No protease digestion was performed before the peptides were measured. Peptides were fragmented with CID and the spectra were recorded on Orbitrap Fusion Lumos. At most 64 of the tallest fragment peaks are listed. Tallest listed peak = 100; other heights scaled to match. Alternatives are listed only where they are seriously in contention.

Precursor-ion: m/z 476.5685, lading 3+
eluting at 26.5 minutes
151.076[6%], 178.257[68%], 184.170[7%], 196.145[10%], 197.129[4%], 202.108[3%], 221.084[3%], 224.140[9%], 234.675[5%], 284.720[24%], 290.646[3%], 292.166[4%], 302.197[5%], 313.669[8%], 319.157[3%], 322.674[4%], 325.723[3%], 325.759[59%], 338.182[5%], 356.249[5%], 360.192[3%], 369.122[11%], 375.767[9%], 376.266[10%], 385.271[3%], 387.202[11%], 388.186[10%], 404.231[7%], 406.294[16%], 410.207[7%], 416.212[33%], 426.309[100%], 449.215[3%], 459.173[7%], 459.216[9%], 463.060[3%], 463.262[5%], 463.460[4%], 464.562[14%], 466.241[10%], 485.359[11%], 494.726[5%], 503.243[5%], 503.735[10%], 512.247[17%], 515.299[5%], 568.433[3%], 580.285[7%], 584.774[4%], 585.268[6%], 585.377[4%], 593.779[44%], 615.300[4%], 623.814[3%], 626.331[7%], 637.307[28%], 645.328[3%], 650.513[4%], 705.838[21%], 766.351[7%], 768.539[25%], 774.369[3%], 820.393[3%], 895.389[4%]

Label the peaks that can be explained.
338.18,y2 +RY
466.24,y3 +Q
580.29,y4 +N
290.65,y4^2
637.31,y5 +G
319.16,y5^2
766.35,y6 +E
895.39,y7 +E
512.25,y8^2 +K
593.78,y9^2 +Y
623.81,b10^2
449.22,y3-NH3
503.24,y8-H2O^2
503.74,y8-NH3^2
584.77,y9-H2O^2
585.27,y9-NH3^2
224.14,b2-H2O
387.20,b3-H2O
388.19,b3-NH3
515.30,b4-H2O
645.33,b5-NH3
322.67,b5-H2O^2
774.37,b6-NH3
615.30,b10-NH3^2

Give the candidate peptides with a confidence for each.
QLYKEEGNQRY, 0.99

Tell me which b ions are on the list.
b10.

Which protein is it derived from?
Tetratricopeptide repeat protein 9C (TTC9C, Q8N5M4), residues 9 to 19.

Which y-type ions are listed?
y2, y3, y4, y5, y6, y7, y8 and y9.

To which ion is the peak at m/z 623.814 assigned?
m/z 623.814 is labelled b10^2, which refers to the first 10 residues (QLYKEEGNQR), charge 2+.